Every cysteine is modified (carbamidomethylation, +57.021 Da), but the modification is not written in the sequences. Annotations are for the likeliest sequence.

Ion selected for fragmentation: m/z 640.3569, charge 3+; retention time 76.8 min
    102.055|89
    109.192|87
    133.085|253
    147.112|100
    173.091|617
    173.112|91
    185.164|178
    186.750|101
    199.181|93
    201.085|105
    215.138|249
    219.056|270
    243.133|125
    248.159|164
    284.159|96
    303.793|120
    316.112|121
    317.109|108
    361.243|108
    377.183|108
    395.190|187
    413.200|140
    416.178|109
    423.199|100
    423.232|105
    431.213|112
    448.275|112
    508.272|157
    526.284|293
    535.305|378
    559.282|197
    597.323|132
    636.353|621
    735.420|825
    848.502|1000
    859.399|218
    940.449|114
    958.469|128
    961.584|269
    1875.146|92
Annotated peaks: 848.50: y8, 735.42: y7, 636.35: y6, 173.09: internal AE-CO, 535.31: y5, 526.28: b5-H2O, 961.58: y9, 215.14: a2, 859.40: b8, 248.16: y2, 413.20: b4-H2O, 597.32: b6-H2O, 958.47: b9, 243.13: b2, 316.11: internal AED, 940.45: b9-H2O, 431.21: b4, 448.28: y4, 361.24: y3, 201.09: internal AE, 147.11: y1, 102.06: a1
ID: ELSTIAEDVIIVTSSLTK - 99%
Mods: none
Chemical formula: C84H147N19O31
Calculated mass: 1918.0510 Da
Mass error: -1.1 ppm
Bond coverage: 12 of 17
Residues the ladder does not order: E1-L2, S3-T4, I5-D8

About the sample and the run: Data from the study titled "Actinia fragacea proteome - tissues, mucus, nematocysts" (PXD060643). Organism of origin: Actinia fragacea. Recorded for this sample: extract: SDT buffer protein extract, trypsin digest. Digest: trypsin. The instrument in this experiment was Q Exactive HF.